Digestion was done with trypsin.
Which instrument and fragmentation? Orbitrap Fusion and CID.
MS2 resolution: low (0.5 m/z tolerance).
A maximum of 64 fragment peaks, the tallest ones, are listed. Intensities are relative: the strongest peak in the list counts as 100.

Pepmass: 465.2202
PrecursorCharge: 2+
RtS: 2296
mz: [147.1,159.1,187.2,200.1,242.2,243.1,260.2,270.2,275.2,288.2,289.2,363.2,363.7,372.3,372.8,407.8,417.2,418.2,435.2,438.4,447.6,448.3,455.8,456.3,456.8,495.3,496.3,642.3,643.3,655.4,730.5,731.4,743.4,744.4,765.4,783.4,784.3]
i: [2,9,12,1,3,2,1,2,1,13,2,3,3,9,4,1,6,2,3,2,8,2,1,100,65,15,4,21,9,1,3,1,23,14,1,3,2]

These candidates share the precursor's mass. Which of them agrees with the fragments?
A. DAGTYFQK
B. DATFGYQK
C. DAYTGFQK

B = DATFGYQK. Ion types: b and y; matched: 8 for A, 13 for B and 8 for C.

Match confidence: 99%
Matched peaks: {"456.3": "parent-H2O++", "743.4": "y6", "642.3": "y5", "495.3": "y4", "744.4": "y6 iso1", "288.2": "b3", "187.2": "b2", "643.3": "y5 iso1", "372.3": "y6++", "159.1": "a2", "417.2": "b4-H2O", "496.3": "y4 iso1", "363.2": "y6-H2O++", "435.2": "b4", "783.4": "b7", "438.4": "y3", "147.1": "y1", "270.2": "b3-H2O", "784.3": "b7 iso1", "418.2": "b4-H2O iso1", "275.2": "y2", "260.2": "a3", "765.4": "b7-H2O"}